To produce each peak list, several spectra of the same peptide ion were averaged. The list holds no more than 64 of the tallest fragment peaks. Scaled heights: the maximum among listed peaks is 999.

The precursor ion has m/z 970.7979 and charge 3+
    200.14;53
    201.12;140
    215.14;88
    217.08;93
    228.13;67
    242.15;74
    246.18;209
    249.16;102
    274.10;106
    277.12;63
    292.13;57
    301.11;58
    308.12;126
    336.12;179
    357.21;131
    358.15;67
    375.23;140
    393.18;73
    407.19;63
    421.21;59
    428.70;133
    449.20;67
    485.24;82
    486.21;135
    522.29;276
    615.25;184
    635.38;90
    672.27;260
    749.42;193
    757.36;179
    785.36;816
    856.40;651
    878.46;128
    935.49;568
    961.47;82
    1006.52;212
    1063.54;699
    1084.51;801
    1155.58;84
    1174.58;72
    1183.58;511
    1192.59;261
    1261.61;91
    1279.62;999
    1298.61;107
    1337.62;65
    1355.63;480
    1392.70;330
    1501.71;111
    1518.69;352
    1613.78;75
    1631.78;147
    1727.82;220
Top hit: HGYQEGIALDVN(deam)GYISEGAGENLFEVK, probability 99%
Chemical formula: C129H192N32O45
Calculated mass: 2909.3719 Da
Source protein: Branched-chain-amino-acid aminotransferase (ilvE, P0AB80)
Organism: Escherichia coli
Order taken from the database: H1-Y3, N22-L23, V26-K27
Explained peaks:
246.18	y2
375.23	y3
522.29	y4
749.42	y6
878.46	y7
935.49	y8
1006.52	y9
1063.54	y10
1192.59	y11
1279.62	y12
1392.70	y13
1727.82	y16
358.15	b3
486.21	b4
615.25	b5
672.27	b6
785.36	b7
393.18	b7++
856.40	b8
428.70	b8++
485.24	b9++
1084.51	b10
1183.58	b11
1298.61	b12
1355.63	b13
1518.69	b14
1631.78	b15
357.21	y3-H2O
1174.58	y11-H2O
1261.61	y12-H2O
1337.62	b13-H2O
757.36	a7
1155.58	a11
200.14	internal NL-CO
201.12	internal IS
217.08	internal SE
228.13	internal NL
242.15	internal GIA
274.10	internal SEG
277.12	internal FE
292.13	internal YQ
301.11	internal GEN
336.12	internal N(deam)GY
421.21	internal GYIS
449.20	internal N(deam)GYI

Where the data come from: Material from Escherichia coli was analysed. Fragmentation | HCD.